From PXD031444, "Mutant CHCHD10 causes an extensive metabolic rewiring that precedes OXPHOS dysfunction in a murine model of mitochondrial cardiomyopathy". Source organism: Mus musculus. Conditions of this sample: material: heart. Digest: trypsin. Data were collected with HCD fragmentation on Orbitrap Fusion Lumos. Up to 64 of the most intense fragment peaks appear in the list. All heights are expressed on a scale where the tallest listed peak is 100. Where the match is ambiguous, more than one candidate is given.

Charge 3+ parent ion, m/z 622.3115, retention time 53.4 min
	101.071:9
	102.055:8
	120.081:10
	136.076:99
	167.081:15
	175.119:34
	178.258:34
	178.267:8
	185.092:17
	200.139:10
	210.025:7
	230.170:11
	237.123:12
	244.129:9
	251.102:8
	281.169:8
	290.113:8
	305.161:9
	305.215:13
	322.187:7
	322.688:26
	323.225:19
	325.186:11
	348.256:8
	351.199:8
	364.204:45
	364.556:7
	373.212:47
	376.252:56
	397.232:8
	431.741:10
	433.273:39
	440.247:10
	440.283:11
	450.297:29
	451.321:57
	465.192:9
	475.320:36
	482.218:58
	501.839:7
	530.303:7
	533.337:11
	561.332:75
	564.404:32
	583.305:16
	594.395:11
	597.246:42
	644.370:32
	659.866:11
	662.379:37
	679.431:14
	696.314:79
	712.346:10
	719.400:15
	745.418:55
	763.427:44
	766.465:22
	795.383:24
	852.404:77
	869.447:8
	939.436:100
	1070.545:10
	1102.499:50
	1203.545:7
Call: [+304.2071]-AGQTTYSGVVDC[+57.0215]FR (prob. 0.99)
Modified residues: a TMTpro tag on the N-terminus and carbamidomethylation on C12
Explained intensity: 62%
Bonds covered: 13 of 13
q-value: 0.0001
Taxon: Mus musculus
Precursor neutral mass: 1863.913 Da
Stretches of unproven order: none
Peaks accounted for:
	101.071:9 = imm Q
	102.055:8 = unassigned
	120.081:10 = imm F
	136.076:99 = imm Y
	167.081:15 = unassigned
	175.119:34 = y1
	178.258:34 = unassigned
	178.267:8 = unassigned
	185.092:17 = unassigned
	200.139:10 = unassigned
	210.025:7 = unassigned
	230.170:11 = unassigned
	237.123:12 = unassigned
	244.129:9 = int(SGV)
	251.102:8 = int(YS)
	281.169:8 = unassigned
	290.113:8 = unassigned
	305.161:9 = y2-NH3
	305.215:13 = tag ion
	322.187:7 = y2
	322.688:26 = unassigned
	323.225:19 = unassigned
	325.186:11 = unassigned
	348.256:8 = a1
	351.199:8 = unassigned
	364.204:45 = unassigned
	364.556:7 = unassigned
	373.212:47 = unassigned
	376.252:56 = b1
	397.232:8 = unassigned
	431.741:10 = unassigned
	433.273:39 = b2
	440.247:10 = unassigned
	440.283:11 = unassigned
	450.297:29 = unassigned
	451.321:57 = unassigned
	465.192:9 = y3-NH3
	475.320:36 = unassigned
	482.218:58 = y3
	501.839:7 = unassigned
	530.303:7 = unassigned
	533.337:11 = a3
	561.332:75 = b3
	564.404:32 = unassigned
	583.305:16 = unassigned
	594.395:11 = unassigned
	597.246:42 = y4
	644.370:32 = b4-H2O
	659.866:11 = unassigned
	662.379:37 = b4
	679.431:14 = unassigned
	696.314:79 = y5
	712.346:10 = unassigned
	719.400:15 = unassigned
	745.418:55 = b5-H2O
	763.427:44 = b5
	766.465:22 = unassigned
	795.383:24 = y6
	852.404:77 = y7
	869.447:8 = unassigned
	939.436:100 = y8
	1070.545:10 = b8
	1102.499:50 = y9
	1203.545:7 = y10